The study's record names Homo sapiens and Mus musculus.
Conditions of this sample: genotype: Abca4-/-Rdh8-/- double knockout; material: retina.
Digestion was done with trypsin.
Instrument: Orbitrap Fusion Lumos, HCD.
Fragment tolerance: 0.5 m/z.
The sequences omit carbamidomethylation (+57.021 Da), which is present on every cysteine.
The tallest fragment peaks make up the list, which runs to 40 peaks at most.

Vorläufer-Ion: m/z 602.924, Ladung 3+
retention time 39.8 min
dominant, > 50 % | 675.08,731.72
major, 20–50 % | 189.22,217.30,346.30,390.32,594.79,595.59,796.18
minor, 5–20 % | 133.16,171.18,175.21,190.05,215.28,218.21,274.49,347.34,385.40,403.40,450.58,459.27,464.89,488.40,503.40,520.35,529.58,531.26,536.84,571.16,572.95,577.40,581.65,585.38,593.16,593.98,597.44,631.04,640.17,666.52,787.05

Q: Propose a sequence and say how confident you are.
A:
1. SEELCMECQHLSQR, confident

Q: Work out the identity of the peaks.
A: 175.21 [y1 +R] | 390.32 [y3 +SQ] | 503.40 [y4 +L] | 464.89 [y7 2+ +CQH] | 529.58 [y8 2+ +E] | 594.79 [y9 2+ +M] | 675.08 [y10 2+ +C] | 450.58 [y10 3+] | 731.72 [y11 2+ +L] | 796.18 [y12 2+ +E] | 531.26 [y12 3+] | 217.30 [b2 +SE] | 346.30 [b3 +E] | 459.27 [b4 +L] | 787.05 [y12-H2O 2+] | 189.22 [a2]

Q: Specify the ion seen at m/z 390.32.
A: That's y3 at m/z 390.32, in other words the last 3 residues (SQR), charge 1+.

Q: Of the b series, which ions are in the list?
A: b2, b3 and b4.